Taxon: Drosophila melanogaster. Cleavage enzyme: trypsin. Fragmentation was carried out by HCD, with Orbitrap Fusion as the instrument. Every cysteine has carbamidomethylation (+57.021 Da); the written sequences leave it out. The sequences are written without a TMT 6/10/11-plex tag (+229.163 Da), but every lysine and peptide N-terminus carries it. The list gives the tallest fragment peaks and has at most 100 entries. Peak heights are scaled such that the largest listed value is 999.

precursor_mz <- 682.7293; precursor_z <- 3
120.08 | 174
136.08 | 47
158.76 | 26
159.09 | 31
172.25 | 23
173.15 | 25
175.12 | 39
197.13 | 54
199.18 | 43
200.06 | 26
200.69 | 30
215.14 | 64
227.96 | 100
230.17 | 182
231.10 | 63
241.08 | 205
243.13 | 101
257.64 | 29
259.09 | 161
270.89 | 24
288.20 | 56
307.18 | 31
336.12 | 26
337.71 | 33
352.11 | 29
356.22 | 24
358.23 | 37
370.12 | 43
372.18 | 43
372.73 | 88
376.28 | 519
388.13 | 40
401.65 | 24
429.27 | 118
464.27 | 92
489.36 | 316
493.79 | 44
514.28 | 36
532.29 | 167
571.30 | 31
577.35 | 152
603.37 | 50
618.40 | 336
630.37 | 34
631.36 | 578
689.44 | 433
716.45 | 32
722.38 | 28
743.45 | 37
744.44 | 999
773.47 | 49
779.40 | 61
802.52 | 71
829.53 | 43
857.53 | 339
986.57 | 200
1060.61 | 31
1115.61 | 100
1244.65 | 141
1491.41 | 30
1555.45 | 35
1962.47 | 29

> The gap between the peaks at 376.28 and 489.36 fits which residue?
The two peaks differ by 113.08; this matches leucine or isoleucine (L/I), residue mass 113.08.

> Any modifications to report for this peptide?
No, nothing to report.

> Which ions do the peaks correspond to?
215.14 is IE-28 internal, 230.17 is intact tag, 231.10 is EE-28 internal, 241.08 is EE-18 internal, 243.13 is IE internal, 259.09 is EE internal, 356.22 is LIE internal, 358.23 is b1, 370.12 is EEE-18 internal, 372.18 is IEE internal, 376.28 is y1, 388.13 is EEE internal, 489.36 is y2, 514.28 is b3-18, 532.29 is b3, 603.37 is a4, 618.40 is y3, 631.36 is b4, 689.44 is y4, 716.45 is a5, 744.44 is b5, 802.52 is y5, 829.53 is a6, 857.53 is b6, 986.57 is b7, 1060.61 is y7, 1115.61 is b8, 1244.65 is b9

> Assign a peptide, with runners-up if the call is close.
  QSSVLIEEEIAEIK | 99%

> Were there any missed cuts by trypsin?
Missed sites: 0.

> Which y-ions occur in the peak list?
y1, y2, y3, y4, y5 and y7.

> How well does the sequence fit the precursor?
m/z (calc) = 682.7293; error = -0.1 ppm.